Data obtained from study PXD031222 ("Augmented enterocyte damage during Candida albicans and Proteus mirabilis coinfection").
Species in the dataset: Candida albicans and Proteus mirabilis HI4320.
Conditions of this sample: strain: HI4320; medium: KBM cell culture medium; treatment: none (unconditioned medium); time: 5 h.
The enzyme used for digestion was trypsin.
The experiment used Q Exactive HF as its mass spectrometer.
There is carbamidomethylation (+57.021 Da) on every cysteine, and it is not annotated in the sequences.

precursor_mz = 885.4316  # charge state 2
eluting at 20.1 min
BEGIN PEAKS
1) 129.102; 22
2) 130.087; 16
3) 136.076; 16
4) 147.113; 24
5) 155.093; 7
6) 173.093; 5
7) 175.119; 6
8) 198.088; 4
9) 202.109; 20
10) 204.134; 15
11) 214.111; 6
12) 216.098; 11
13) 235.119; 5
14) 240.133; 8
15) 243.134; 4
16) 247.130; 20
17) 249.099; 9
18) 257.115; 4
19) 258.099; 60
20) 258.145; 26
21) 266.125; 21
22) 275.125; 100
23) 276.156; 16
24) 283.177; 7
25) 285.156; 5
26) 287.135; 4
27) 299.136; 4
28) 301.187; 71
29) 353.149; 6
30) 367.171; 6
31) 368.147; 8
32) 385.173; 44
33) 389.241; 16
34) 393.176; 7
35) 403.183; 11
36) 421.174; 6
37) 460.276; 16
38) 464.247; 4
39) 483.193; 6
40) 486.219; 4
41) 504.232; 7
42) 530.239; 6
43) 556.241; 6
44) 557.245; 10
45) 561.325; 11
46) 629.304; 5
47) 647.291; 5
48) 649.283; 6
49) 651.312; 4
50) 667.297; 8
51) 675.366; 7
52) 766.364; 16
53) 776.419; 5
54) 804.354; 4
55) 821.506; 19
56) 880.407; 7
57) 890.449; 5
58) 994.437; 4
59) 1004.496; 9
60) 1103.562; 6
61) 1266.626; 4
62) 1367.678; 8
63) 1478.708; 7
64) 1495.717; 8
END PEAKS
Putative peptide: HHQTYVNNTNTALEK (confidence 99%)
Monoisotopic mass: 1768.8493 Da; Intensity explained: 64%; Bonds covered: 13 of 14; Protein match: Superoxide dismutase (sodA, B4F0C0); Precursor neutral mass: 1768.849 Da; Stretches of unproven order: none
Annotated peaks: 275.13 b2, 385.17 b3-H2O, 258.15 y2-H2O, 147.11 y1, 129.10 y1-H2O, 266.13 HQ internal, 247.13 a2, 766.36 b6, 136.08 imm. Y, 276.16 y2, 460.28 y4, 389.24 y3, 130.09 y1-NH3, 216.10 NT internal, 561.33 y5, 403.18 b3, 1004.50 y9, 667.30 b5, 1495.72 y13, 1367.68 y12, 880.41 b7, 675.37 y6, 1478.71 y13-NH3, 504.23 b4, 393.18 QTY internal, 367.17 HQT internal, 649.28 b5-H2O, 530.24 HQTY internal, 1103.56 y10, 647.29 b11-NH3++, 890.45 y8, 173.09 TA internal, 776.42 y7, 198.09 NT-H2O internal, 486.22 b4-H2O, 243.13 LE internal, 287.14 NTA internal, 1266.63 y11, 257.12 b2-H2O, 994.44 b8